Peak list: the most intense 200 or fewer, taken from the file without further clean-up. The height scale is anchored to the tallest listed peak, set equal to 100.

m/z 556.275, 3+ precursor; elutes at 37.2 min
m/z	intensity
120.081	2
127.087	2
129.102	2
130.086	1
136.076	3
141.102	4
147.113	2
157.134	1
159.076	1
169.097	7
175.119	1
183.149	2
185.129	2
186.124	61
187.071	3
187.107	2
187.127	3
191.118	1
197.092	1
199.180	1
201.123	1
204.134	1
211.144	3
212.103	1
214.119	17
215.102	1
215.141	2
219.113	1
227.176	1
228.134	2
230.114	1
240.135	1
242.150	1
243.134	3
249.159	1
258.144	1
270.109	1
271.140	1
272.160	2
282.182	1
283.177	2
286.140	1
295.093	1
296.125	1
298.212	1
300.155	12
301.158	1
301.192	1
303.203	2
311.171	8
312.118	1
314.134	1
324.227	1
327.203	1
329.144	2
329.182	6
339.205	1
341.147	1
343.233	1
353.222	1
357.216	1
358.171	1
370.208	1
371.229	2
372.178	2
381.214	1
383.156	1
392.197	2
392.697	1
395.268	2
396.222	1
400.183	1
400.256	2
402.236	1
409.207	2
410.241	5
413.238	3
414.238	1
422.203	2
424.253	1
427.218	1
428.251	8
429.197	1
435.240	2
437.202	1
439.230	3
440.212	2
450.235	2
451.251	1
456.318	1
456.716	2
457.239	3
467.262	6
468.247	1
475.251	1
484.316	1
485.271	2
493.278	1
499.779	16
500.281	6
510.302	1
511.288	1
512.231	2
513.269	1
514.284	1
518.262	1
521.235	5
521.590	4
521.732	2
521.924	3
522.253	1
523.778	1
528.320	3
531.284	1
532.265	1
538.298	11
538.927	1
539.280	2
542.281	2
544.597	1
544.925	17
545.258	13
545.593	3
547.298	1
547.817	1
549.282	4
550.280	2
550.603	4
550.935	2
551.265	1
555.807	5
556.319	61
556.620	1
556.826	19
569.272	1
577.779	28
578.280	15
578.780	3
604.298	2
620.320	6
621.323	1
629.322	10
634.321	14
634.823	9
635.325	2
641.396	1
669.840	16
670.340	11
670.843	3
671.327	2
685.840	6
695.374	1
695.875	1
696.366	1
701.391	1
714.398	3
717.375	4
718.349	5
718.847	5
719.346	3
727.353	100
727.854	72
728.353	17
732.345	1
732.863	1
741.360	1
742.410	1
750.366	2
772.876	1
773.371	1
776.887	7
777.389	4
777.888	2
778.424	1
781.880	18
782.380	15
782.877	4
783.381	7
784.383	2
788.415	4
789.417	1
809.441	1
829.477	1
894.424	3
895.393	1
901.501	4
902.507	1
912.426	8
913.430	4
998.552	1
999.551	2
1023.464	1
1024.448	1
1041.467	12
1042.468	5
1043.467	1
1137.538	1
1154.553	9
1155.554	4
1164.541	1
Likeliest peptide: NVDAILEEYANC(cam)KK
Confidence: secure, 99%
Formula: C71H115N19O25S
Explained intensity: 56%
Cleavages seen: 12 of 13
Neutral mass: 1665.803 Da
Assignments: 727.353 y(12)^2, 727.854 y(12)^2 iso1, 186.124 a(2), 577.779 y(9)^2, 214.119 b(2), 728.353 y(12)^2 iso2, 669.840 y(11)^2, 578.280 y(9)^2 iso1, 634.321 y(10)^2, 300.155 DAI internal, 1041.467 y(8), 670.340 y(11)^2 iso1, 1154.553 y(9), 634.823 y(10)^2 iso1, 912.426 y(7), 776.887 y(13)^2, 620.320 y(5), 718.349 y(12)-H2O^2, 521.235 y(8)^2, 1042.468 y(8) iso1, 718.847 y(12)-H2O^2 iso1, 549.282 y(4), 1155.554 y(9) iso1, 777.389 y(13)^2 iso1, 550.603 precursor-NH3^3, 913.430 y(7) iso1, 243.134 LE internal, 413.238 DAIL internal, 187.127 a(2) iso1, 578.780 y(9)^2 iso2, 187.071 DA internal, 670.843 y(11)^2 iso2, 136.076 Imm-Y, 719.346 y(12)-H2O^2 iso2, 147.113 y(1), 550.935 precursor-NH3^3 iso1, 215.141 LE-CO internal, 521.732 y(8)^2 iso1, 329.144 b(3), 185.129 AI internal, 512.231 y(8)-H2O^2, 187.107 VD-CO internal, 635.325 y(10)^2 iso2, 777.888 y(13)^2 iso2, 129.102 y(1)-H2O, 435.240 y(3), 485.271 a(5), 456.716 y(7)^2, 392.197 y(6)^2, 372.178 LEE internal, 157.134 AI-CO internal, 400.183 b(4), 227.176 IL internal, 621.323 y(5) iso1, 414.238 DAIL internal iso1, 286.140 VDA internal, 551.265 precursor-NH3^3 iso2, 199.180 IL-CO internal, 513.269 b(5), 1023.464 y(8)-H2O, 312.118 b(3)-NH3, 1043.467 y(8) iso2, 301.158 DAI internal iso1, 215.102 VD internal, 197.092 b(2)-NH3, 1024.448 y(8)-NH3, 383.156 b(4)-NH3, 130.086 y(1)-NH3, 518.262 y(13)^3, 298.212 AIL internal, 895.393 y(7)-NH3, 159.076 DA-CO internal, 392.697 y(6)^2 iso1, 569.272 y(9)-NH3^2

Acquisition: Experimental condition: run type: standard. How were the ions fragmented? By HCD. These are synthetic peptides, not a digest.